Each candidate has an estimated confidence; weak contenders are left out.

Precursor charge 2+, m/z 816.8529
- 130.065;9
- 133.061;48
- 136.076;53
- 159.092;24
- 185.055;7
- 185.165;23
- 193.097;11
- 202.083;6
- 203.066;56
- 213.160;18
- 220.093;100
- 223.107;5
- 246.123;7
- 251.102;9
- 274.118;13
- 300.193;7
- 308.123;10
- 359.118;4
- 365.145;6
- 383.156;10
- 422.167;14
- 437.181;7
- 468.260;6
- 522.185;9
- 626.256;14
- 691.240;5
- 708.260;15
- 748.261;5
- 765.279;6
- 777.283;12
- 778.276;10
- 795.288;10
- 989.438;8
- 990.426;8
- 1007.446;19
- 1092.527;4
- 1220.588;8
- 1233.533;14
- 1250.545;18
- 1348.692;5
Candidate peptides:
- VLSWYDNEWGYSN: 99%
Modified residues: none; Formula: C76H97N17O24; Share of listed intensity explained: 80%; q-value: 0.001; Measured neutral mass: 1631.691 Da; Specificity: one end was not made by the enzyme; Stretches of unproven order: V1-L2, W4-E8, W9-G10
Ion assignments: 133.061 (y1), 136.076 (Imm-Y), 159.092 (Imm-W), 185.165 (a2), 202.083 (y2-H2O), 203.066 (y2-NH3), 213.160 (b2), 220.093 (y2), 223.107 (int. YS-CO), 246.123 (int. SW-CO), 251.102 (int. YS), 274.118 (int. SW), 300.193 (b3), 308.123 (int. GYS), 359.118 (int. DNE), 365.145 (y3-H2O), 383.156 (y3), 422.167 (y4-H2O), 437.181 (int. SWY), 468.260 (b4-H2O), 522.185 (int. YDNE), 626.256 (y5), 989.438 (b8-H2O), 990.426 (b8-NH3), 1007.446 (b8), 1250.545 (b10)

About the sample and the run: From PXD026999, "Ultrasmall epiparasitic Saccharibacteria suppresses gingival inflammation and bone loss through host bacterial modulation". The biological material was derived from Schaalia odontolytica. Experimental condition: material: cell wall; medium: brain heart infusion (BHI) broth; time: 24 h growth; extract: mutanolysin-released cell wall proteins. Cleaved with trypsin. Which instrument? Orbitrap Fusion.